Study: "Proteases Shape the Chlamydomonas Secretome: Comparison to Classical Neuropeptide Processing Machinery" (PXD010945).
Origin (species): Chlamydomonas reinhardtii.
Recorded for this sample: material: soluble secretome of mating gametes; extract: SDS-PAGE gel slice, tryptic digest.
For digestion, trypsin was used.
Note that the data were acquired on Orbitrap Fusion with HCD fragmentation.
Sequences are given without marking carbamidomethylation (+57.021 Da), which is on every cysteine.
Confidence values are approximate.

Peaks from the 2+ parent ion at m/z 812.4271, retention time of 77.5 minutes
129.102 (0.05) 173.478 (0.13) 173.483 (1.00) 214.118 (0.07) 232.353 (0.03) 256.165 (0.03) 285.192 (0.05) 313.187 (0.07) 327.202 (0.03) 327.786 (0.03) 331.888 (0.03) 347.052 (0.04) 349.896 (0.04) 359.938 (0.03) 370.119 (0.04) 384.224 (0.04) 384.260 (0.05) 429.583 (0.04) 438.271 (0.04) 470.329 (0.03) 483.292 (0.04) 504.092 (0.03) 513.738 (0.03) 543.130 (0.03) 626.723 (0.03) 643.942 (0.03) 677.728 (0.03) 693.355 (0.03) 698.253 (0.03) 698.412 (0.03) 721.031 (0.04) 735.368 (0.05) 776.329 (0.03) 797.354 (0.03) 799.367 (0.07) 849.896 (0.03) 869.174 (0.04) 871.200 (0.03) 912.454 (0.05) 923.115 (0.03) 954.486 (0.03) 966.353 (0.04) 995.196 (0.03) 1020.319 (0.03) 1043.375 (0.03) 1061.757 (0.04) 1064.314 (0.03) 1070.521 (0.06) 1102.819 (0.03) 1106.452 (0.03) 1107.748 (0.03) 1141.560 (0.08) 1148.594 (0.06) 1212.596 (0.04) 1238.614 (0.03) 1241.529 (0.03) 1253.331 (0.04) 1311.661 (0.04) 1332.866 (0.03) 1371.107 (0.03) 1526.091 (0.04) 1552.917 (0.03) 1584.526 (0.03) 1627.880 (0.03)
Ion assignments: 129.102 = a2; 214.118 = b3; 285.192 = a4; 313.187 = b4; 483.292 = b6; 735.368 = y7-CH4SO; 799.367 = y7; 912.454 = y8; 1070.521 = y10; 1141.560 = y11; 1148.594 = y12-CH4SO; 1212.596 = y12; 1311.661 = y13
First choice: GVGVVAASALSM[Oxidation]GM[Oxidation]LTK (0.90)
Modifications: oxidation on M12 and oxidation on M14; Calculated mass: 1622.8372 Da; Share of listed intensity explained: 21%; Bond coverage: 7 of 16; Taxon: Chlamydomonas reinhardtii; Measured neutral mass: 1622.840 Da